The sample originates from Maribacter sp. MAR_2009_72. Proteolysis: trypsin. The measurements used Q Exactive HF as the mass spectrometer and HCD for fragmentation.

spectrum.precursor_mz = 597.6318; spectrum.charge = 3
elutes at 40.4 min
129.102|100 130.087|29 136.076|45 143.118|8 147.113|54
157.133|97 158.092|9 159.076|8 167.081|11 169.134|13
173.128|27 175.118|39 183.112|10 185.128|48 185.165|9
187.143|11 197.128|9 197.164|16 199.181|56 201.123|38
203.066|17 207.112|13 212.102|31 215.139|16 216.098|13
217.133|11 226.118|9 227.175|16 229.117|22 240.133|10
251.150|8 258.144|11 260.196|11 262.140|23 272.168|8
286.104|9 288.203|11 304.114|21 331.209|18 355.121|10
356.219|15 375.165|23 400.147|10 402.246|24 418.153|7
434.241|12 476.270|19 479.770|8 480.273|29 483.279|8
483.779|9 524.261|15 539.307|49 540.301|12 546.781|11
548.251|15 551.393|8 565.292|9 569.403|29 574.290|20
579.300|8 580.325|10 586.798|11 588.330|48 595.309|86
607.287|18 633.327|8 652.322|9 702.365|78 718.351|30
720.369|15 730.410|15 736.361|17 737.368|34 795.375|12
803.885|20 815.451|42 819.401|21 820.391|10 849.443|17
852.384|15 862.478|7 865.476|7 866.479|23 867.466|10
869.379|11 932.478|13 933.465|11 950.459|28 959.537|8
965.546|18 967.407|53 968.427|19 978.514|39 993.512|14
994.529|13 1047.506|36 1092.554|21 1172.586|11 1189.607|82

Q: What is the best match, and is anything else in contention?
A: LASDTNPNYLYHNLR [high, 99%]

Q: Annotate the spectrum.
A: 175.12 is y1; 288.20 is y2; 402.25 is y3; 539.31 is y4; 702.37 is y5; 815.45 is y6; 978.51 is y7; 1092.55 is y8; 546.78 is y8^2; 1189.61 is y9; 595.31 is y9^2; 652.32 is y10^2; 803.89 is y13^2; 185.13 is b2; 158.09 is y1-NH3; 1172.59 is y9-NH3; 586.80 is y9-NH3^2; 157.13 is a2; 286.10 is SDT-H2O internal; 304.11 is SDT internal; 375.17 is PNY internal; 418.15 is SDTN internal; 136.08 is immonium Y
Likely interfering peptide: LIDDYGADGVR [z=2] - 227.18 is b2; 331.21 is y3; 574.29 is y6; 852.38 is y8; 967.41 is y9